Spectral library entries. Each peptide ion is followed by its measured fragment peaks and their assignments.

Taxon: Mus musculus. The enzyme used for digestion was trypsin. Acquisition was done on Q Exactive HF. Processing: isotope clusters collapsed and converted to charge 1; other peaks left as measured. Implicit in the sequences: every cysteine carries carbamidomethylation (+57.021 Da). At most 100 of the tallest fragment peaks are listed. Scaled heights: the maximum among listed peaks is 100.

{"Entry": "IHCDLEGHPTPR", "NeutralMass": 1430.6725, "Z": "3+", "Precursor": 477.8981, "peak_list": [[101.071, 4], [102.055, 4, "imm(E)"], [110.071, 100, "imm(H)"], [115.087, 2], [120.080, 2], [129.102, 9], [130.086, 4], [133.043, 5, "imm(C(cam))"], [134.045, 3], [136.076, 15], [147.113, 8], [149.045, 2], [155.081, 2], [155.093, 2], [156.077, 2], [158.092, 2, "y1-NH3"], [159.112, 2], [160.043, 2], [166.061, 24], [167.093, 8, "internal GH-CO"], [171.112, 3, "internal PT-CO"], [175.119, 9, "y1"], [178.052, 7], [178.133, 5], [183.055, 3], [185.056, 4], [195.088, 5, "internal GH"], [198.086, 2], [199.108, 3, "internal PT"], [201.032, 2], [201.065, 2], [201.123, 3], [210.026, 8], [218.059, 2], [218.150, 2], [221.104, 2], [223.156, 7, "a2"], [230.059, 3], [234.123, 14], [234.144, 2], [235.119, 3, "internal HP"], [235.639, 7, "y4^2"], [239.094, 2], [241.155, 3], [243.109, 2], [244.129, 2], [249.098, 4], [251.150, 25, "b2"], [255.145, 11, "y2-NH3"], [272.171, 15, "y2"], [276.065, 13, "internal CD"], [298.097, 5, "internal HC"], [299.058, 5], [299.703, 3], [304.165, 5, "y5^2"], [329.193, 2], [348.165, 2], [355.070, 2], [361.149, 2], [373.218, 5, "y3"], [383.201, 2], [389.148, 7, "internal CDL"], [402.167, 2], [409.221, 2], [413.121, 4, "internal HCD"], [425.168, 3], [426.242, 9], [444.243, 3], [452.259, 17, "y4-H2O"], [453.742, 2, "y8^2"], [460.228, 2], [470.271, 76, "y4"], [506.285, 3], [510.965, 5], [511.635, 2], [526.206, 8, "b4"], [526.289, 2], [548.797, 2], [549.271, 3], [558.637, 2], [559.309, 2], [607.329, 3, "y5"], [620.335, 1], [639.289, 2, "b5"], [650.313, 2], [655.244, 3], [664.350, 21, "y6"], [684.273, 7], [694.269, 2], [712.269, 15], [793.393, 9, "y7"], [821.335, 14], [825.354, 2, "b7"], [906.469, 3, "y8"], [997.528, 8], [1068.590, 11], [1181.536, 5, "y10"], [1271.780, 3], [1318.592, 16, "y11"], [1691.914, 23]]}
Estimated probability: 0.99

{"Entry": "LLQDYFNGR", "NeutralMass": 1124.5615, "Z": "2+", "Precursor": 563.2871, "peak_list": [[84.044, 10, "imm(Q-NH3)"], [84.081, 3], [85.011, 11], [86.096, 100, "imm(L/I)"], [87.026, 2], [87.044, 6], [87.055, 2, "imm(N)"], [88.039, 2, "imm(D)"], [89.060, 12], [92.016, 15], [95.049, 4], [101.071, 15, "imm(Q)"], [102.055, 3], [110.071, 9], [115.021, 3], [120.081, 23, "imm(F)"], [128.107, 2], [129.102, 5], [130.065, 2], [130.086, 3], [131.118, 4], [133.061, 3], [133.086, 13], [134.026, 2], [134.993, 2], [136.076, 24, "imm(Y)"], [141.102, 3], [146.063, 42], [147.113, 4], [148.059, 10], [149.044, 2], [156.077, 5], [157.133, 3], [159.077, 2], [159.092, 2], [160.042, 7], [166.086, 6], [167.055, 3], [169.133, 4], [171.047, 2], [171.149, 2], [173.128, 5], [175.119, 7, "y1"], [176.019, 7], [177.112, 2], [178.053, 39], [178.068, 2], [179.038, 2], [180.049, 4], [183.149, 2], [185.165, 11], [187.042, 2], [194.032, 2], [197.128, 3], [198.087, 2], [199.180, 43, "a2"], [201.123, 4], [203.103, 2], [207.113, 2], [210.025, 12], [213.086, 3], [213.160, 4], [216.098, 2, "internal QD-CO"], [225.122, 2], [226.082, 3], [227.067, 3], [227.175, 10, "b2"], [228.134, 3], [229.118, 2], [232.140, 5, "y2"], [242.149, 3, "internal LQ"], [244.092, 3, "internal QD"], [249.159, 3], [253.092, 5], [260.041, 3], [261.026, 4], [278.051, 3], [296.195, 2], [301.129, 3], [327.202, 3], [328.114, 2], [329.156, 4, "y3-NH3"], [346.183, 11, "y3"], [357.178, 2, "internal LQD"], [366.175, 5], [442.302, 3], [488.235, 7], [493.250, 14, "y4"], [503.225, 2], [610.329, 2], [656.315, 20, "y5"], [674.356, 2], [702.369, 2], [771.341, 19, "y6"], [852.405, 2], [881.381, 2], [881.389, 18, "y7-H2O"], [882.372, 4, "y7-NH3"], [883.390, 2], [899.397, 14, "y7"]]}
Estimated probability: 0.99

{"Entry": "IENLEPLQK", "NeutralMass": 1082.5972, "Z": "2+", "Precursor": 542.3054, "peak_list": [[84.044, 9, "imm(E-H2O)"], [84.081, 9, "imm(K-NH3)"], [85.011, 7], [86.096, 100, "imm(L/I)"], [87.055, 6, "imm(N)"], [88.039, 8], [89.060, 2], [92.016, 8], [101.071, 8, "imm(Q)"], [102.055, 5, "imm(E)"], [103.021, 2], [104.053, 2], [110.071, 14], [115.021, 3], [115.087, 1], [115.519, 2], [120.065, 2], [120.081, 10], [128.107, 2], [129.065, 2], [129.102, 9, "y1-H2O"], [130.086, 9, "y1-NH3"], [133.043, 3], [133.061, 2], [134.993, 2], [136.076, 22], [141.102, 2], [143.080, 2], [147.077, 2], [147.113, 13, "y1"], [155.118, 2], [156.065, 1], [159.091, 2], [160.043, 5], [166.086, 3], [169.098, 1], [169.133, 2], [170.092, 4], [173.128, 6], [175.118, 5], [176.019, 3], [178.053, 20], [183.112, 3], [183.149, 3], [184.073, 2], [185.092, 2], [187.087, 2], [187.107, 6], [194.030, 2], [197.128, 4], [198.076, 6], [199.181, 4], [200.139, 5], [201.123, 20], [210.025, 8], [211.108, 2], [211.144, 4], [212.020, 2], [212.067, 3], [212.102, 2], [213.086, 3], [215.139, 26, "a2"], [226.083, 2], [228.134, 4], [229.093, 3], [229.117, 3], [229.154, 9], [230.113, 4], [231.097, 3], [235.143, 11], [240.097, 2], [242.149, 2], [243.133, 16, "b2"], [244.092, 3], [244.165, 2], [248.124, 2], [258.145, 4, "y2-NH3"], [275.171, 6, "y2"], [288.203, 3], [296.150, 4], [298.141, 2], [302.149, 10], [339.164, 3, "b3-H2O"], [339.202, 7, "internal PLQ"], [343.234, 5], [357.175, 7, "b3"], [388.254, 3, "y3"], [434.232, 3], [482.235, 2], [485.307, 31, "y4"], [489.872, 2], [506.258, 5], [524.267, 4], [596.337, 4, "y5-H2O"], [614.349, 2, "y5"], [652.404, 2], [737.415, 2], [741.347, 3], [841.465, 4], [859.453, 2]]}
Estimated probability: 0.99

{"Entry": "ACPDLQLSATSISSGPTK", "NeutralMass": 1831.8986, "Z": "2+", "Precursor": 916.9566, "peak_list": [[129.102, 16, "y1-H2O"], [134.268, 5], [136.075, 7], [139.637, 5], [147.112, 12, "y1"], [154.826, 5], [160.042, 18], [169.096, 5], [171.075, 5], [175.118, 10], [176.020, 10], [178.053, 89], [183.150, 6], [185.091, 11], [195.076, 7], [201.123, 9], [204.079, 9, "a2"], [210.025, 40], [212.020, 7], [213.086, 54], [215.048, 17], [218.920, 5], [230.112, 6], [232.074, 25, "b2"], [241.998, 6], [242.149, 13], [260.041, 8], [262.057, 7], [270.145, 8], [274.188, 11], [292.129, 12], [298.176, 5], [312.174, 6], [326.171, 34, "internal PDL"], [343.154, 6], [343.198, 10], [345.213, 10, "y3"], [361.152, 6], [373.116, 7, "internal CPD"], [382.169, 7], [396.153, 7], [402.236, 16, "y4"], [426.236, 7], [436.223, 9], [454.229, 33, "internal PDLQ"], [470.309, 6], [489.268, 26, "y5"], [498.294, 9], [501.245, 12], [541.267, 6], [557.238, 7, "b5"], [559.351, 10], [567.314, 7, "internal PDLQL"], [576.295, 32, "y6"], [589.701, 7], [654.341, 7, "internal PDLQLS"], [776.416, 19, "y8"], [777.404, 9], [831.885, 6], [835.384, 7], [877.457, 36, "y9"], [886.457, 7], [898.499, 20], [899.489, 11], [948.495, 48, "y10"], [1035.531, 100, "y11"], [1148.614, 62, "y12"], [1259.645, 9, "y13-NH3"], [1276.679, 15, "y13"], [1277.649, 8], [1303.603, 15], [1389.725, 8], [1601.815, 11, "y16"], [1805.670, 6], [1844.115, 7]]}
Estimated probability: 0.99